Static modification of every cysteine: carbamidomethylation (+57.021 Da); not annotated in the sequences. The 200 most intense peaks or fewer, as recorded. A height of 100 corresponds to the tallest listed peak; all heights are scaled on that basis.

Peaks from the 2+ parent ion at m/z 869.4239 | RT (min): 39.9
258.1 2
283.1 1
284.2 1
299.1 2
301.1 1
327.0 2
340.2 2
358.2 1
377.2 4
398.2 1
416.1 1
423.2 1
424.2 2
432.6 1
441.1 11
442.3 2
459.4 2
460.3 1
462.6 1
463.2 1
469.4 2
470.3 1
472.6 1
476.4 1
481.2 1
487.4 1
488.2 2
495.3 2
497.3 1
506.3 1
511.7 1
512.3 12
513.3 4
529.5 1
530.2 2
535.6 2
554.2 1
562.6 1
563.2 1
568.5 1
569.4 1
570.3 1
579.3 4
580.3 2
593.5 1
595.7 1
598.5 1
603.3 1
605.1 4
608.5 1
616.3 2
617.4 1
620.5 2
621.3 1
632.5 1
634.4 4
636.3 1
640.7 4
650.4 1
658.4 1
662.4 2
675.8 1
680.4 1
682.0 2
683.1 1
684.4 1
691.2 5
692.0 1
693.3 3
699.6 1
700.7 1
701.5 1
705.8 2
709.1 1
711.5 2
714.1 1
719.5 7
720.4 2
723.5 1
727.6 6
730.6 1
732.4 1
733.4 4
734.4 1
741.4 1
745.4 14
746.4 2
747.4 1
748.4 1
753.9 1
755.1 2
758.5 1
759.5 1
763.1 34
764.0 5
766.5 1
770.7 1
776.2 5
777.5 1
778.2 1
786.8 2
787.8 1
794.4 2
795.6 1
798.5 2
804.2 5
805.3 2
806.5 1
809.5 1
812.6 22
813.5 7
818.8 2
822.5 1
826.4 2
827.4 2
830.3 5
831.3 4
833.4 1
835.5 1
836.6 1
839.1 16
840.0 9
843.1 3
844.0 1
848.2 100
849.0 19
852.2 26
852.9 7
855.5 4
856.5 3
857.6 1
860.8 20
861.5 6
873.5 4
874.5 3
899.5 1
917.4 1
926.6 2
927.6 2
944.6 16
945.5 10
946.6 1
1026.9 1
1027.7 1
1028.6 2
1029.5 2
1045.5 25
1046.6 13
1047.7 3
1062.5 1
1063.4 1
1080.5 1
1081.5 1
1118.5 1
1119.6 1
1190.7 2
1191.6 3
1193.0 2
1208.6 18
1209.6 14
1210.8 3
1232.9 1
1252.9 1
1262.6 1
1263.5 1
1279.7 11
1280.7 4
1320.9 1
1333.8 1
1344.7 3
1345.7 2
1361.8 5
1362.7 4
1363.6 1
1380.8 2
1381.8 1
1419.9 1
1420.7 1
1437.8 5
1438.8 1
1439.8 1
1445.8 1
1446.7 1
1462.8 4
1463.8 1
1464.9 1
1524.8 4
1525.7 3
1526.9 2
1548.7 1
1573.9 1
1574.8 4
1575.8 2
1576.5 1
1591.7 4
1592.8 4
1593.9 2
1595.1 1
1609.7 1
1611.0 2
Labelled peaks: 377.2 y(3) +TEK, 873.5 y(7), 944.6 y(8) +A, 1045.5 y(9) +T, 1208.6 y(10) +Y, 1279.7 y(11) +A, 1380.8 y(12) +T, 1437.8 y(13) +G, 719.5 y(13)++, 1524.8 y(14) +S, 763.1 y(14)++, 812.6 y(15)++ +V, 693.3 b(7), 1361.8 b(13), 1462.8 b(14) +T, 1591.7 b(15) +E, 855.5 y(7)-H2O, 927.6 y(8)-NH3, 1028.6 y(9)-NH3, 1190.7 y(10)-H2O, 1191.6 y(10)-NH3, 441.1 b(5)-H2O, 512.3 b(6)-H2O, 1344.7 b(13)-NH3, 1574.8 b(15)-NH3, 860.8 p-H2O++, 442.3 b(5)-H2O M+1, 874.5 y(7) M+1, 945.5 y(8) M+1, 1046.6 y(9) M+1, 1209.6 y(10) M+1, 1280.7 y(11) M+1, 1345.7 b(13)-NH3 M+1, 1381.8 y(12) M+1, 1438.8 y(13) M+1, 1463.8 b(14) M+1, 1525.7 y(14) M+1, 1575.8 b(15)-NH3 M+1, 1592.8 b(15) M+1
Top candidate: (carb)-AVSGTAYTAPRNETEK
Confidence: fairly confident
Also possible: none in contention
Chemical formula: C72H116N22O28
Share of listed intensity explained: 40%
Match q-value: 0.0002
Protein: Surfactin synthase subunit 1 (srfAA, P27206)
Location: 963-978
Residues the ladder does not order: P10-E13

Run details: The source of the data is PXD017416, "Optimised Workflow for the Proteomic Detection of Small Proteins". Sample organism: Bacillus subtilis subsp. subtilis str. 168. Conditions of this sample: strain: 168 trp+; material: cells; extract: Lys-C digest; method: LTQ Orbitrap Elite, CID. Fragmented using CID. Fragment tolerance: 0.5 m/z.